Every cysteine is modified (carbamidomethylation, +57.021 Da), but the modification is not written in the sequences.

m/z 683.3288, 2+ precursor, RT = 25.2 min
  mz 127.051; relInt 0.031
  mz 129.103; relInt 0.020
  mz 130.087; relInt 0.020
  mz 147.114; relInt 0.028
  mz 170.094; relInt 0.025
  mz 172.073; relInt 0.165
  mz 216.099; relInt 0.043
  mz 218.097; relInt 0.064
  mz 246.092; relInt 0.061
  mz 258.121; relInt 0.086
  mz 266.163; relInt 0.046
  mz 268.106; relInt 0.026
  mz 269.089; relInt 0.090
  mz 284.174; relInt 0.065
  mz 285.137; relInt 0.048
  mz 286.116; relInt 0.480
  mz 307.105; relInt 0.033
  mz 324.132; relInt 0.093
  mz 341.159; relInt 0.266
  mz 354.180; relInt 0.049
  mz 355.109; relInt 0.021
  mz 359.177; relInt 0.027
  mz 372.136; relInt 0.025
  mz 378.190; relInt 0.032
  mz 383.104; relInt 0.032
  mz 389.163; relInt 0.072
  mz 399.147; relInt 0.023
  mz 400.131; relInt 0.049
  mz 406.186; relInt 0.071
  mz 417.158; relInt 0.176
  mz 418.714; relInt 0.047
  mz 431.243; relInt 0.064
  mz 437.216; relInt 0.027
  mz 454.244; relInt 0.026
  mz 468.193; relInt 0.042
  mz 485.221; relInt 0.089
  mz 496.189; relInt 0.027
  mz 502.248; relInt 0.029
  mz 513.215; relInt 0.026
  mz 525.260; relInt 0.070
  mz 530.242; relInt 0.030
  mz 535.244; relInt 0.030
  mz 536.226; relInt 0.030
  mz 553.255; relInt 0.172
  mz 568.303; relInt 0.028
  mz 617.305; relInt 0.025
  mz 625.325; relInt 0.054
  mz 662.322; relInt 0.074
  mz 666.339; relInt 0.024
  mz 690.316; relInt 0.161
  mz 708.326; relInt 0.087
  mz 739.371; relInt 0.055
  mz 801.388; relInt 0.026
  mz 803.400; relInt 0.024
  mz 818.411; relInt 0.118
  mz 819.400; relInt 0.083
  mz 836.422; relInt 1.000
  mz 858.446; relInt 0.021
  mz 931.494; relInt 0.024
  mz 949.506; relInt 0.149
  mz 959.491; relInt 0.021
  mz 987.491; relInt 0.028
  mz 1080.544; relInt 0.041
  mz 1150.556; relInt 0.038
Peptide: GNNMIPNGHFHK 99%
Molecular formula: C59H88N20O16S; Theoretical neutral mass: 1364.6408 Da; Mass error: +1.7 ppm; Matched intensity: 70%; Protein's organism: Trichoplusia ni; Precursor neutral mass: 1364.643 Da
Marked peaks:
147.114  y1 +K
284.174  y2 +H
431.243  y3 +F
568.303  y4 +H
625.325  y5 +G
739.371  y6 +N
836.422  y7 +P
418.714  y7^2+
949.506  y8 +I
1080.544  y9 +M
172.073  b2 +GN
286.116  b3 +N
417.158  b4 +M
530.242  b5 +I
129.103  y1-H2O
130.087  y1-NH3
266.163  y2-H2O
819.400  y7-NH3
268.106  b3-H2O
269.089  b3-NH3
399.147  b4-H2O
400.131  b4-NH3
513.215  b5-NH3
258.121  a3
389.163  a4
502.248  a5
218.097  int NM-CO
246.092  int NM
285.137  int HF
359.177  int NMI
406.186  int PNGH
553.255  int PNGHF
690.316  int PNGHFH

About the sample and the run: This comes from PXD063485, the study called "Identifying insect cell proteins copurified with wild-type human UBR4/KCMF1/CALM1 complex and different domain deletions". Organism(s): Trichoplusia ni. Conditions of this sample: strain: High Five cells; material: purified recombinant human UBR4/KCMF1/CALM1 complex with copurified insect proteins; extract: HisTrap affinity and size-exclusion purification. The digest was prepared with trypsin. Mass spectrometer Orbitrap Exploris 480, fragmentation HCD.